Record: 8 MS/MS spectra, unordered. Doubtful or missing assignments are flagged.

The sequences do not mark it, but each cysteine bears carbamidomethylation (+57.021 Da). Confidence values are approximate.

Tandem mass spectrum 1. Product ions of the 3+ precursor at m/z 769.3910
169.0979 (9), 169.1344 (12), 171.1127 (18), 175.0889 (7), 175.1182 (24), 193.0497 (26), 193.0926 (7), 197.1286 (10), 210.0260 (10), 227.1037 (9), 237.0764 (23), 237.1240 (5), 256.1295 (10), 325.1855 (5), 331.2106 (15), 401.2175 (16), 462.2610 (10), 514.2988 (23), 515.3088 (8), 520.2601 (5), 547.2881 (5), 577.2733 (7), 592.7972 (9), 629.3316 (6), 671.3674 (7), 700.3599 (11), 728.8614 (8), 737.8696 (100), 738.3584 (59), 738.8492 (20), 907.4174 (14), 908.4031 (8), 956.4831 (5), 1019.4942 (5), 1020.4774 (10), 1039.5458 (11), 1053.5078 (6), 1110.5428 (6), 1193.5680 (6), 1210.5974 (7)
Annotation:
mz,ion
175.1182,y1
401.2175,y3
514.2988,y4
629.3316,y5
700.3599,y6
1039.5458,y9
1210.5974,y11
171.1127,b2
1193.5680,y11-NH3
256.1295,int. PAS
Proposed sequence: GIAPASPM(+15.99)LGNAGNPNKADIPER - 90%
Matched intensity: 23%
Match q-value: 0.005
Organism: Mus musculus

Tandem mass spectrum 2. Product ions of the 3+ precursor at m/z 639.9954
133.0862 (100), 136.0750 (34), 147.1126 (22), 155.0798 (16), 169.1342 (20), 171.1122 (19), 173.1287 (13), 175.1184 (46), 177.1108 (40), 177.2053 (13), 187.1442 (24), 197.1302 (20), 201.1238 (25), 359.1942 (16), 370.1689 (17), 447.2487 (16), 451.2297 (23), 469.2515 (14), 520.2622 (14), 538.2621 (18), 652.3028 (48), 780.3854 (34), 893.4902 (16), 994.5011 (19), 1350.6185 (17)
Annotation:
mz,ion
175.1184,y1
451.2297,y3
538.2621,y4
652.3028,y5
780.3854,y6
893.4902,y7
447.2487,y7(2+)
197.1302,b2
169.1342,a2
370.1689,int. PGSQ
Proposed sequence: VPGSQVEVNDIKNSFER - 90%
Matched intensity: 40%
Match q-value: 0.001
Organism: Mus musculus

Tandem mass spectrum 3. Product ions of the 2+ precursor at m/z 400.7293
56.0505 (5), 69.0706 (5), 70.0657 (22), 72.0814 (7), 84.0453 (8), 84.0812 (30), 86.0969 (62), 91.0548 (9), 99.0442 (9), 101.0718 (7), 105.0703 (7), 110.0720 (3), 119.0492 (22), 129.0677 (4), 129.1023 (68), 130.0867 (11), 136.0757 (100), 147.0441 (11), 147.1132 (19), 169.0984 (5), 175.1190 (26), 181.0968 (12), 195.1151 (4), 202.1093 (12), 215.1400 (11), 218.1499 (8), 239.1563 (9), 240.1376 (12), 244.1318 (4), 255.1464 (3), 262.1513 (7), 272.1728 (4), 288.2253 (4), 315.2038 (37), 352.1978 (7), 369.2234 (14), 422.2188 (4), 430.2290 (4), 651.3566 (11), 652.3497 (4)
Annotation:
mz,ion
147.1132,y1
218.1499,y2
315.2038,y3
430.2290,y4
129.1023,y1-H2O
130.0867,y1-NH3
215.1400,a2
70.0657,Imm-P
84.0812,Imm-K-NH3
86.0969,Imm-L/I
Proposed sequence: (+42.01)-ISKDPAK - 95%
Matched intensity: 44%
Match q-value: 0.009
Organism: Mus musculus

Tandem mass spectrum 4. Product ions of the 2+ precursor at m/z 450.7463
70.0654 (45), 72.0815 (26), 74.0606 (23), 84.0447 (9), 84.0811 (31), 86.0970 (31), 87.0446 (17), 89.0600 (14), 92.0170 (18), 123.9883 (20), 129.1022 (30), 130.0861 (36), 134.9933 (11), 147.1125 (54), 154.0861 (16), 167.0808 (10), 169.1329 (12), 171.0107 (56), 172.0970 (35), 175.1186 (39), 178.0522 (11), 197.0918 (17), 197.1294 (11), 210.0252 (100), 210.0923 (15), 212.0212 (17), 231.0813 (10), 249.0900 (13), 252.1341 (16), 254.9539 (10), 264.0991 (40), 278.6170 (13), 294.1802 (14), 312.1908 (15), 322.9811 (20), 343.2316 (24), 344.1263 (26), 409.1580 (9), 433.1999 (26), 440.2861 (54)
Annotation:
mz,ion
147.1125,y1
343.2316,y3
440.2861,y4
129.1022,y1-H2O
130.0861,y1-NH3
197.0918,b2-H2O
344.1263,b3-H2O
294.1802,int. VPP
70.0654,Imm-P
72.0815,Imm-V
74.0606,Imm-T
84.0811,Imm-K-NH3
Proposed sequence: (+42.01)-ATM(+15.99)VPPVK - 90%
Matched intensity: 38%
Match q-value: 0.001
Organism: Mus musculus

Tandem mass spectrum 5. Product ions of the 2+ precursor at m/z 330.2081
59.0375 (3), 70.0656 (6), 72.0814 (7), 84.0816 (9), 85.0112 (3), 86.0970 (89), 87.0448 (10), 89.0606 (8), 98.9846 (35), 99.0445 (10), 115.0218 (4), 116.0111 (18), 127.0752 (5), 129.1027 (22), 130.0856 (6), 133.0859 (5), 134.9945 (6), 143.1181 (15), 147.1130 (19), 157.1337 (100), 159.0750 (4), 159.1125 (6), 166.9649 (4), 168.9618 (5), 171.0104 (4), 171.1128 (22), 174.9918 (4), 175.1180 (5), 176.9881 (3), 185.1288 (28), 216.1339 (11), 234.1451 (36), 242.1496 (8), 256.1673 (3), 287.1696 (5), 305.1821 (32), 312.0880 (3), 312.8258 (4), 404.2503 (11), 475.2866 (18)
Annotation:
mz,ion
147.1130,y1
234.1451,y2
305.1821,y3
404.2503,y4
475.2866,y5
185.1288,b2
256.1673,b3
129.1027,y1-H2O
130.0856,y1-NH3
216.1339,y2-H2O
287.1696,y3-H2O
157.1337,a2
143.1181,int. AV-CO
159.0750,int. AS
171.1128,int. AV
242.1496,int. AVA
72.0814,Imm-V
84.0816,Imm-K-NH3
86.0970,Imm-L/I
Proposed sequence: ALAVASK - 99%
Matched intensity: 75%
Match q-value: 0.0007

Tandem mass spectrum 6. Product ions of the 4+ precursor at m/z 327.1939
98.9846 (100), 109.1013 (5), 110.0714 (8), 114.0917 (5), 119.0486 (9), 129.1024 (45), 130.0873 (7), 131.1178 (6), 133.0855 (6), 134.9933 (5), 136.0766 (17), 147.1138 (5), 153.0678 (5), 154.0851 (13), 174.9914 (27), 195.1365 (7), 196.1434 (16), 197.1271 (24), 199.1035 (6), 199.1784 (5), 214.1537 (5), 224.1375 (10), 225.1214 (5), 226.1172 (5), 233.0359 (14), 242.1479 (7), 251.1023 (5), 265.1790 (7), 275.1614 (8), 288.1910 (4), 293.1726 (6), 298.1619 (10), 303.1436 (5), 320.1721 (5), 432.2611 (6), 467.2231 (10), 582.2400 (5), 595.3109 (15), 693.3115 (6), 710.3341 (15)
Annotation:
mz,ion
147.1138,y1
432.2611,y3
595.3109,y4
298.1619,y4(2+)
710.3341,y5
242.1479,b2
129.1024,y1-H2O
130.0873,y1-NH3
693.3115,y5-NH3
224.1375,b2-H2O
225.1214,b2-NH3
214.1537,a2
136.0766,Imm-Y
Proposed sequence: LQLIKDYREK - 99%
Matched intensity: 32%
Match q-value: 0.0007
Organism: Mus musculus

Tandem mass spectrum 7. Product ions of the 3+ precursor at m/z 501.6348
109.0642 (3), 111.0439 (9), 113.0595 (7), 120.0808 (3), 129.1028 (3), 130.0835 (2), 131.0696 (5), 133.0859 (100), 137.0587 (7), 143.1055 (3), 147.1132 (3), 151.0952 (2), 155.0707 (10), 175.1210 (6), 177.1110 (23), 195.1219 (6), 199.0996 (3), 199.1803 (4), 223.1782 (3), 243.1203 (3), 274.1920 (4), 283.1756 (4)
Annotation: -
Proposed sequence: no peptide assigned

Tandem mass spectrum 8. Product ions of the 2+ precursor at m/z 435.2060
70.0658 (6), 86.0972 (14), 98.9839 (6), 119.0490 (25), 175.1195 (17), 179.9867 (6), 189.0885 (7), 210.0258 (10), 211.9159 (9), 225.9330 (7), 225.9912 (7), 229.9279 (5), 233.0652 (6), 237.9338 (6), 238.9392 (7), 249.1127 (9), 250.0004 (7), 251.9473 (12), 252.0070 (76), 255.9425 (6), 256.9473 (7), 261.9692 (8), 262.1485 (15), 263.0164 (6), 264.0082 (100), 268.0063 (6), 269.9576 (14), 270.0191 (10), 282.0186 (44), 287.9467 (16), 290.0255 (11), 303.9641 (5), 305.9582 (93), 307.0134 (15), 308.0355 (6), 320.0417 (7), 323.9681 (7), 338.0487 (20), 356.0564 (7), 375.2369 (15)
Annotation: -
Proposed sequence: unidentified

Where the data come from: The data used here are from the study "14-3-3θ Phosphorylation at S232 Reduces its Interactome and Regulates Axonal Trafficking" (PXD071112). The sample derives from Mus musculus. Protein cleavage by trypsin. The mass spectrometer used was LTQ Orbitrap Velos, with HCD as the fragmentation method.